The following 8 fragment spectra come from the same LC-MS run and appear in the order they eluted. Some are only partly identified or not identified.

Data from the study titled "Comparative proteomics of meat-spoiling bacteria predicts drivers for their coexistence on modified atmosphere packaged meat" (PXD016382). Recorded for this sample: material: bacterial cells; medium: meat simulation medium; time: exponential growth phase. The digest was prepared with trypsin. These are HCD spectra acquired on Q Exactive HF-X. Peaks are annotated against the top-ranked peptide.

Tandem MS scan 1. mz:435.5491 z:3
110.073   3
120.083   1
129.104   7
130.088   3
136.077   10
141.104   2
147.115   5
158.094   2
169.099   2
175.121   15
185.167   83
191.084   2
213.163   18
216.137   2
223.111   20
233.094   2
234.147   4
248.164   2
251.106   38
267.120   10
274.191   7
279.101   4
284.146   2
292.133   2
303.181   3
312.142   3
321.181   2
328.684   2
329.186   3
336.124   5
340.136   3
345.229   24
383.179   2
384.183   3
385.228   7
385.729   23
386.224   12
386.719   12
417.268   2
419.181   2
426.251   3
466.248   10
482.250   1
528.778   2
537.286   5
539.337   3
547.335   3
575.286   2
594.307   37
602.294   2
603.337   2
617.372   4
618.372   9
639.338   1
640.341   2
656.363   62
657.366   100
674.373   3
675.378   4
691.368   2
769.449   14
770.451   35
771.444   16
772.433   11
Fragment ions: y1 (147.115); y2 (234.147); y6 (691.368); y9++ (528.778); y10++ (602.294); y1-H2O (129.104); y1-NH3 (130.088); y2-H2O (216.137); a3 (336.124); imm(H) (110.073)
Top hit: TM(ox)DHLNTELSK
Confidence: 0.90
Lower-ranked matches: none
Calculated mass: 1303.6078 Da; Bond coverage: 5 of 10; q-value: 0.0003; Protein match: Uncharacterized protein (C122C_0292, A0A9Q3XSN0)

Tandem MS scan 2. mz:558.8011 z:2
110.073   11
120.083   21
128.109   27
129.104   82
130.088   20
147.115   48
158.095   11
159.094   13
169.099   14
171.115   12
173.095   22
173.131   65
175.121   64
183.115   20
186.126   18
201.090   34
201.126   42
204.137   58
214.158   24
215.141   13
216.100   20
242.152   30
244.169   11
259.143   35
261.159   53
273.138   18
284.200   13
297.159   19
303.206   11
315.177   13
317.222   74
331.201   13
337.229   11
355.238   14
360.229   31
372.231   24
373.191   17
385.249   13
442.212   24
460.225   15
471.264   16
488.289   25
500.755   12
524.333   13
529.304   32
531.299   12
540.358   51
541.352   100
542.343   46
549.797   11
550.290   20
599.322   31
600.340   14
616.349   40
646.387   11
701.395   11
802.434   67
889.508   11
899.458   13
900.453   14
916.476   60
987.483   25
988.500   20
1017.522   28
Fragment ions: y1 (147.115); y2 (204.137); y3 (261.159); y4 (360.229); y5 (488.289); y6 (616.349); y7 (802.434); y8 (916.476); y9 (1017.522); b2 (201.126); y1-H2O (129.104); y1-NH3 (130.088); y2-H2O (186.126); y5-NH3 (471.264); y6-NH3 (599.322); y9-NH3++ (500.755); b2-H2O (183.115); b3-H2O (297.159); a2 (173.131); p-H2O++ (549.797); p-NH3++ (550.290); imm(W) (159.094)
Top hit: VTNWQQVGGK
Confidence: 0.99
Lower-ranked matches: none
Calculated mass: 1115.5724 Da; Bond coverage: 9 of 9; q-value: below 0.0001

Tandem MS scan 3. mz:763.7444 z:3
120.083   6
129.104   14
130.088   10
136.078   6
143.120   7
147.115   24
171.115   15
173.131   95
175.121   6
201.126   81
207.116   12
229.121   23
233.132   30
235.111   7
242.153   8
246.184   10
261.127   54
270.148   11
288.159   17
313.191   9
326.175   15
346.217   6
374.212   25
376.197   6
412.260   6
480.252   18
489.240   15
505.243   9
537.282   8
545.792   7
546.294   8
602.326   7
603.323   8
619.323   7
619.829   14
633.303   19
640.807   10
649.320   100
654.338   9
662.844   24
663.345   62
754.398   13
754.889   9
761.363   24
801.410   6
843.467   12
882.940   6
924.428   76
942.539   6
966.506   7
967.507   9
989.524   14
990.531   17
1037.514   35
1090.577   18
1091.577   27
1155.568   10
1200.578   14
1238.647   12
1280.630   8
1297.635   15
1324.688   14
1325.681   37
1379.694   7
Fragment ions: y1 (175.121); y15++ (801.410); y16++ (882.940); b3 (313.191); b4 (412.260); y5-H2O++ (288.159); imm(Y) (136.078)
Top hit: ALQVIYPKPNESEGAVSIAM(ox)R
Confidence: 0.90
Lower-ranked matches: none
Calculated mass: 2288.1835 Da; Bond coverage: 5 of 20; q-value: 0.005
Another precursor seems to contribute: DLPYIYQQENSR, 2+, precursor 763.37. Ions: b2 (229.121); b3 (326.175); y3 (376.197); b4 (489.240); y4 (505.243); b5 (602.326); y5 (633.303); y6 (761.363); y7 (924.428); y8 (1037.514); y9 (1200.578); y10 (1297.635)

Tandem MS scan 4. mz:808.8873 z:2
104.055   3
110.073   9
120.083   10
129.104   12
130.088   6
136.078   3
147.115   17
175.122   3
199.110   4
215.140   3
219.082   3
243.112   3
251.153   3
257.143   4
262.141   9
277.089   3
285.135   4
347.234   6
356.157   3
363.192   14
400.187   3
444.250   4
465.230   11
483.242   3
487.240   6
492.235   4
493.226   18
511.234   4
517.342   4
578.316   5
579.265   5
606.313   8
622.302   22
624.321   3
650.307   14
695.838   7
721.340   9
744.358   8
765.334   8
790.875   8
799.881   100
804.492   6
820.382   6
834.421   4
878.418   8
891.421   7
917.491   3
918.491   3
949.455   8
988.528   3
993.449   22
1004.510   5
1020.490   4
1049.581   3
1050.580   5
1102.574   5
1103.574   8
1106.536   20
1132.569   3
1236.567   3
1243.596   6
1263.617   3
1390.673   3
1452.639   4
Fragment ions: y1 (147.115); y2 (262.141); y3 (363.192); y4 (492.235); y5 (579.265); y6 (650.307); y7 (765.334); y8 (878.418); y9 (993.449); y10 (1106.536); y11 (1243.596); y11++ (622.302); y12 (1390.673); y12++ (695.838); y13++ (744.358); b4 (511.234); b5 (624.321); y1-H2O (129.104); y1-NH3 (130.088); b4-H2O (493.226); b5-H2O (606.313); b6-H2O (721.340); b7-H2O (834.421); b8-H2O (949.455); b9-H2O (1020.490); b11-H2O (1236.567); b13-H2O (1452.639); a2 (199.110); a4 (483.242); p-H2O++ (799.881); internal-HL (251.153); imm(H) (110.073); imm(F) (120.083)
Top hit: EPFHLDIDASETDK
Confidence: 0.99
Lower-ranked matches: none
Calculated mass: 1615.7366 Da; Bond coverage: 13 of 13; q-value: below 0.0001

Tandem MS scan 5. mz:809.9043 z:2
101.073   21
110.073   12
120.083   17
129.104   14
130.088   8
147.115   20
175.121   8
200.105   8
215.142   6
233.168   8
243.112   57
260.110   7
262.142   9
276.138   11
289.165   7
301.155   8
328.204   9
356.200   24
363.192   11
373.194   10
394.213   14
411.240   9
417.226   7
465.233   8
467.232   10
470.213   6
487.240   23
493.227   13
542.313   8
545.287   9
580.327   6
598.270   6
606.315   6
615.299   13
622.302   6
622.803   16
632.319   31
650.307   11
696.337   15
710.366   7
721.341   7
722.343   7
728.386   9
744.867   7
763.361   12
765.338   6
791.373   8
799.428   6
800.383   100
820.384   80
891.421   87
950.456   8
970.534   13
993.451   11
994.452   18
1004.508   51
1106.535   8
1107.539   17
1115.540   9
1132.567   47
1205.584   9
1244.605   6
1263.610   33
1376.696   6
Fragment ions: y1 (175.121); y2 (289.165); y3 (417.226); y4 (545.287); y5 (632.319); y6 (763.361); y7 (820.384); y8 (891.421); y9 (1004.508); y10 (1132.567); y11 (1263.610); y12 (1376.696); b3 (243.112); b4 (356.200); b5 (487.240); b6 (615.299); b7 (728.386); b8 (799.428); y10-NH3 (1115.540); b5-NH3 (470.213); b6-NH3 (598.270); a4 (328.204); internal-MQ (260.110); internal-QLM (373.194); imm(Q) (101.073)
Top hit: GGQLMQLAGMSQQNR
Confidence: 0.99
Lower-ranked matches: none
Calculated mass: 1617.7715 Da; Bond coverage: 12 of 14; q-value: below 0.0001; Protein match: tRNA(Ile)-lysidine synthase (tilS, A0ABM9V6N0)
Another precursor seems to contribute: EPFHLDIDASETDK, 2+, precursor 808.89. Ions: y1 (147.115); y2 (262.142); y3 (363.192); y6 (650.307); y7 (765.338); y9 (993.451); y10 (1106.535)

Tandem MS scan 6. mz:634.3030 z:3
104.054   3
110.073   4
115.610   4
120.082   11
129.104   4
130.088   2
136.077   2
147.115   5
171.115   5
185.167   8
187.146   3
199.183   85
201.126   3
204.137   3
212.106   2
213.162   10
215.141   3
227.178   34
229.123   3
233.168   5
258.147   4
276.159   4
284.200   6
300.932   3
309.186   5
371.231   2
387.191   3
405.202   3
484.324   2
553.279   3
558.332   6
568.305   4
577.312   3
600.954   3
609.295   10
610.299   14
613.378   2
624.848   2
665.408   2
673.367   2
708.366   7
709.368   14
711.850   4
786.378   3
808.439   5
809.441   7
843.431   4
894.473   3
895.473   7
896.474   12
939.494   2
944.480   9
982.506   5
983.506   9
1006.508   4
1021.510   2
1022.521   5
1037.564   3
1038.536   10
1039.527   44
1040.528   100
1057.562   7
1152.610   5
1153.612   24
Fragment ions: y1 (147.115); y2 (204.137); y7 (673.367); y14++ (786.378); y1-NH3 (130.088); y3-NH3 (258.147); a2 (171.115); imm(M) (104.054); imm(H) (110.073)
Top hit: TPMM(ox)WDIAHEVGQNAGK
Confidence: 0.70
Lower-ranked matches: TPM(ox)MWDIAHEVGQNAGK [0.20]

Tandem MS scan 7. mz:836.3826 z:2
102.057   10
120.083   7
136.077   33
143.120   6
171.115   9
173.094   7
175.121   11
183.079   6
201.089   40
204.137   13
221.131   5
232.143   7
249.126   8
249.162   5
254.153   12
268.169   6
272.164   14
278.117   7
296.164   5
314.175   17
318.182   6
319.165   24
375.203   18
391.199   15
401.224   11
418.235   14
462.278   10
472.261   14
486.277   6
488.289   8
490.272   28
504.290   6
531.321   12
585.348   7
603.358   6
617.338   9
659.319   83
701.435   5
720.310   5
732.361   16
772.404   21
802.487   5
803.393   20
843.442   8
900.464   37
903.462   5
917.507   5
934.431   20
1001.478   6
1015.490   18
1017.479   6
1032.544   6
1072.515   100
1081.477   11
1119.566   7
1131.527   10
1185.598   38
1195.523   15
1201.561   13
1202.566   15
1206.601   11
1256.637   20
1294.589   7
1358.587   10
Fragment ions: y1 (175.121); y3 (375.203); y4 (488.289); y5 (617.338); y6 (732.361); y7 (803.393); y9 (1081.477); y10 (1195.523); y11 (1358.587); b2 (201.089); b3 (314.175); y9-CH4SO (1017.479); y10-CH4SO (1131.527); y11-CH4SO (1294.589); b2-H2O (183.079); b3-H2O (296.164); b6-H2O (720.310); a1 (102.057); a2 (173.094); imm(Y) (136.077)
Top hit: EAIYNM(ox)MADEIAER
Confidence: 0.99
Lower-ranked matches: none
Calculated mass: 1670.7280 Da; Bond coverage: 10 of 13; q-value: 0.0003

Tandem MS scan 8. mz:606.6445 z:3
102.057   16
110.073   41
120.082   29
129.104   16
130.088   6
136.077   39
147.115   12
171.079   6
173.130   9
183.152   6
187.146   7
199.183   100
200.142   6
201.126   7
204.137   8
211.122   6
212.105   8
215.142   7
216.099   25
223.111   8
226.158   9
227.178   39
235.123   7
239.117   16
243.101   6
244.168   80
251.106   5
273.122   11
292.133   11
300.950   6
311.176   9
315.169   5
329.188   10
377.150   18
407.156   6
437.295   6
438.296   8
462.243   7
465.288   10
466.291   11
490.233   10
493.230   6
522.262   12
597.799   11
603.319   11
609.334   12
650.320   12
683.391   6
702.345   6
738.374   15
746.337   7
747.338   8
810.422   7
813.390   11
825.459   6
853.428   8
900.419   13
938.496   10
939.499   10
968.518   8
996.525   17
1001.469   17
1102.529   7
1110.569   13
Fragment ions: y1 (147.115); y2 (244.168); y4 (522.262); y5 (650.320); y6 (813.390); y7 (900.419); y8 (1001.469); y9 (1102.529); b2 (227.178); b5 (603.319); y1-H2O (129.104); y1-NH3 (130.088); y2-H2O (226.158); a2 (199.183); internal-LT-CO (187.146); internal-LT (215.142); internal-SY-CO (223.111); internal-SY (251.106); internal-YQ (292.133); internal-NLT-H2O (311.176); internal-NLT (329.188); internal-FDN (377.150); internal-IFDN (490.233); imm(F) (120.082); imm(Y) (136.077)
Top hit: LIFDNLTTSYQYDPK
Confidence: 0.99
Lower-ranked matches: none
Calculated mass: 1816.8883 Da; Bond coverage: 10 of 14; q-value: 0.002; Protein match: Aldehyde-alcohol dehydrogenase (adhE, A0AB35G039)